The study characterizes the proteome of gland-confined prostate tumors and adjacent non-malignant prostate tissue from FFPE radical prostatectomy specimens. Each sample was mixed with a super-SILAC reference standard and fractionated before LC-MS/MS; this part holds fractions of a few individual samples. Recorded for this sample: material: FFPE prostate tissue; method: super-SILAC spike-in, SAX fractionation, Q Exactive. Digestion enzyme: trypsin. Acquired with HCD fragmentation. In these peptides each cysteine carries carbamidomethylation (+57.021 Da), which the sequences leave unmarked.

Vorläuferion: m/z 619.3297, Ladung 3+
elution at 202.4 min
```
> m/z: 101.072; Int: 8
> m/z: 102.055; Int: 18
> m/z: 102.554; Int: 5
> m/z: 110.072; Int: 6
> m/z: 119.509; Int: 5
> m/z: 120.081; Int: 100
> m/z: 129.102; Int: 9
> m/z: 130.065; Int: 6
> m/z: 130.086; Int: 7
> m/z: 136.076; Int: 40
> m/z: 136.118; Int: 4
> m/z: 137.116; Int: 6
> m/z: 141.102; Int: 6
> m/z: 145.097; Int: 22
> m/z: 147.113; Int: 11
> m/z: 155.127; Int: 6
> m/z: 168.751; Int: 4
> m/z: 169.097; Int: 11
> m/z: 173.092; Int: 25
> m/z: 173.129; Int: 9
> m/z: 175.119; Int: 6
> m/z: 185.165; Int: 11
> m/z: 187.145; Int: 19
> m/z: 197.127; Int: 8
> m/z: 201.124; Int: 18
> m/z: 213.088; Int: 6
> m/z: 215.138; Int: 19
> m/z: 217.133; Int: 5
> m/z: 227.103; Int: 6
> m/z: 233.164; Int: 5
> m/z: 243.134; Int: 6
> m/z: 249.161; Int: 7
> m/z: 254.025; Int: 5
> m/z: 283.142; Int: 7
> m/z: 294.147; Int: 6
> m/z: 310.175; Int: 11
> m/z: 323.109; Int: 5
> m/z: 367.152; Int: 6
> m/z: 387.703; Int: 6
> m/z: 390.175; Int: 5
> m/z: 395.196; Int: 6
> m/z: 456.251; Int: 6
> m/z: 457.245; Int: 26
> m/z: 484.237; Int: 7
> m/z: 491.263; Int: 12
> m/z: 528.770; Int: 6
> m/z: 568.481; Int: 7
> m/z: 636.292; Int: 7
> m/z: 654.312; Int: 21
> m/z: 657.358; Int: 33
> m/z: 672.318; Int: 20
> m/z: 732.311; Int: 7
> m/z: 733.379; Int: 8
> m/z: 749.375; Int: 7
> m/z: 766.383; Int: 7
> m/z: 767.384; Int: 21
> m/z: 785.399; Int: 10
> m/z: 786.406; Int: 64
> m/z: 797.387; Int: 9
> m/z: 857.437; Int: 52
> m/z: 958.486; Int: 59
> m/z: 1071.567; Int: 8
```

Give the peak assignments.
- 147.11: y1
- 310.18: y2
- 457.25: y3
- 657.36: y5
- 786.41: y6
- 857.44: y7
- 958.49: y8
- 1071.57: y9
- 169.10: b2
- 484.24: b5
- 672.32: b7
- 785.40: b8
- 129.10: y1-H2O
- 130.09: y1-NH3
- 654.31: b7-H2O
- 767.38: b8-H2O
- 141.10: a2
- 145.10: int(TA-CO)
- 173.09: int(TA)
- 173.13: int(SI-CO)
- 187.15: int(TI-CO)
- 197.13: int(TI-H2O)
- 201.12: int(SI)
- 215.14: int(TI)
- 227.10: int(PE)
- 102.06: imm E
- 120.08: imm F
- 136.08: imm Y

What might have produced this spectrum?
#1 APESVSTIITAESIFYK (firm)

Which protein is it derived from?
GATA zinc finger domain-containing protein 1 (GATAD1, Q8WUU5), residues 129 to 145.

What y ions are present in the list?
y1, y2, y3, y5, y6, y7, y8 and y9.